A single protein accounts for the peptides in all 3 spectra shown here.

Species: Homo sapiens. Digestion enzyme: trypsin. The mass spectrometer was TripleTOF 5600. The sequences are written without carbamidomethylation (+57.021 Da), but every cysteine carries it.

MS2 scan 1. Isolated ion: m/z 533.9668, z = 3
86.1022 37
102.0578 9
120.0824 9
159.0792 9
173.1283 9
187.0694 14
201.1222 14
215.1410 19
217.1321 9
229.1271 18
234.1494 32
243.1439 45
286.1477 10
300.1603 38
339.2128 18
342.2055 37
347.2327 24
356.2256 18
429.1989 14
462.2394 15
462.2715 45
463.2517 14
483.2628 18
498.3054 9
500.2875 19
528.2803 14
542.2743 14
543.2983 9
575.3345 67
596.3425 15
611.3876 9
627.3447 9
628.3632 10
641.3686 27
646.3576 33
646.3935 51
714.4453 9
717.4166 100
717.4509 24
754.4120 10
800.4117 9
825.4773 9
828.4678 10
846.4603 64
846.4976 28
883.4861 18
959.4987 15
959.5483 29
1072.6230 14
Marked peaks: a2 (159.0792), internal-LS-CO (173.1283), b2 (187.0694), internal-LS (201.1222), y2 (234.1494), b3 (300.1603), internal-LEV (342.2055), y3 (347.2327), b4 (429.1989), precursor-NH3+++ (528.2803), y5 (575.3345), y6-H2O (628.3632), y7 (717.4166), y8 (846.4603), b8 (883.4861), y9 (959.5483), y10 (1072.6230)
Assignment: GELEVLLEAAIDLSK
Estimated probability: 99%

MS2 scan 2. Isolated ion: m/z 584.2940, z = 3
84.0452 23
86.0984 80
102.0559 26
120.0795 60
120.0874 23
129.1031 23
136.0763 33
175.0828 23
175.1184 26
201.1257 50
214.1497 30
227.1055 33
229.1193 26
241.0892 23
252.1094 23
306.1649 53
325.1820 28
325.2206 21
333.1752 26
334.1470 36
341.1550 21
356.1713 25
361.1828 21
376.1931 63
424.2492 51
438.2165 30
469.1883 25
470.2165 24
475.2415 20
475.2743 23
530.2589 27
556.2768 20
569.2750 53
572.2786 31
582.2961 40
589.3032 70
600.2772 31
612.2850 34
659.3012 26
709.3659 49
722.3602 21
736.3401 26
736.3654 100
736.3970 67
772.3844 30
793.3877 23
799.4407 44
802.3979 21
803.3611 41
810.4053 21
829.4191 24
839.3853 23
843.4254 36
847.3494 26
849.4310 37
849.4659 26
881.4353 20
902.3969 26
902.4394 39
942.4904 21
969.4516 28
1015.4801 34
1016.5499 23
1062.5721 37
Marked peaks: imm L/I (86.0984), imm F (120.0795), y1 (175.1184), a2 (306.1649), internal-FAH (356.1713), y3 (376.1931), internal-FAHN (470.2165), y5-NH3 (572.2786), y5 (589.3032), y12++ (709.3659), y6 (736.3654), y13++ (802.3979), b6 (803.3611), y7 (849.4659), b7 (902.4394), y9 (1062.5721)
Assignment: FWFAHNVLFNVSNR
Estimated probability: 99%

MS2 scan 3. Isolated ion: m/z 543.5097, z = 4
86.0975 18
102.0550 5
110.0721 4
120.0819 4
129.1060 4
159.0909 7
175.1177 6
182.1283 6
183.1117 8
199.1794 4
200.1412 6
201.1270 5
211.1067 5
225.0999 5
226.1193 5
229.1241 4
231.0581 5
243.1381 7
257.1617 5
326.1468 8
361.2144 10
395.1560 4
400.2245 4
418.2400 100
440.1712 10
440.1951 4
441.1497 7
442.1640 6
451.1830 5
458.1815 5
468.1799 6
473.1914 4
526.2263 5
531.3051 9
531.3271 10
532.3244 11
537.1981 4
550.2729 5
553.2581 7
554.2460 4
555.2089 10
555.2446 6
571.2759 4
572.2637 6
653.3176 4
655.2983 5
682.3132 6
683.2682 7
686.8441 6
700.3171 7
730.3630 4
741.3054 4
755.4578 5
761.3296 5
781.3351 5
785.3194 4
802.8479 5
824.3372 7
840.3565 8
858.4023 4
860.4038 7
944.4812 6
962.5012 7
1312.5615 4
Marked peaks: imm L/I (86.0975), imm E (102.0550), imm H (110.0721), imm W (159.0909), y1 (175.1177), a2 (200.1412), b2-NH3 (211.1067), internal-SH (225.0999), y2-NH3 (257.1617), internal-SHT (326.1468), y3 (361.2144), y4-H2O (400.2245), y4 (418.2400), b4-H2O (440.1712), b4 (458.1815), internal-DDLE (473.1914), y5 (531.3271), y10++ (550.2729), b5-H2O (553.2581), b5-NH3 (554.2460), b5 (571.2759), b6-H2O (682.3132), y12++ (686.8441), b6 (700.3171), y7-NH3 (730.3630), b13-H2O++ (761.3296), y9-H2O (944.4812), y9 (962.5012)
Assignment: QVDDLEVWSHTNDTIGSVR
Estimated probability: 99%

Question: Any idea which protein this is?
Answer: Ubiquitin carboxyl-terminal hydrolase 9X (USP9X, Q93008).